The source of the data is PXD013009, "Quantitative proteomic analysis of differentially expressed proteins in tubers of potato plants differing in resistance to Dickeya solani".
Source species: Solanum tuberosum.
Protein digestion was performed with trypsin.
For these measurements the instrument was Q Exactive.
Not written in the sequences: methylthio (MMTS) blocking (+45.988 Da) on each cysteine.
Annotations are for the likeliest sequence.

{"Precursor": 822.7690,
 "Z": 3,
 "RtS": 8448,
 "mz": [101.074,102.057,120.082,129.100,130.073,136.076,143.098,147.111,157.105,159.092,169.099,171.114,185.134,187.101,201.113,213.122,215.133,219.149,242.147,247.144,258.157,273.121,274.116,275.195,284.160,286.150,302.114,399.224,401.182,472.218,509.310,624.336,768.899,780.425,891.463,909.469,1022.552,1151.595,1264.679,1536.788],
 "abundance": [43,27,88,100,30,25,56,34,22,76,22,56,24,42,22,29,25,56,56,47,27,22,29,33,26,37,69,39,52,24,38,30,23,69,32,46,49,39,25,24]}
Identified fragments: imm(F) at 120.08 | y1 at 147.11 | imm(W) at 159.09 | b2 at 171.11 | internal VF-CO at 219.15 | internal VF at 247.14 | internal GSQ at 273.12 | internal DW-CO at 274.12 | internal DW at 302.11 | b4 at 399.22 | internal DWV at 401.18 | internal GIDW at 472.22 | y4 at 509.31 | y5 at 624.34 | y14++ at 768.90 | y7 at 780.43 | y8-H2O at 891.46 | y8 at 909.47 | y9 at 1022.55 | y10 at 1151.60 | y11 at 1264.68 | y14 at 1536.79
First choice: LGIDWVFVGSQLELEGVDSFKK - 99%
Formula: C115H176N26O34
Explained intensity: 60%
Cleavages seen: 11 of 21
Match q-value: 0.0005
Observed mass: 2465.285 Da
Order taken from the database: L1-G2, I3-D4, W5-V8, G9-Q11, G16-V17, S19-K21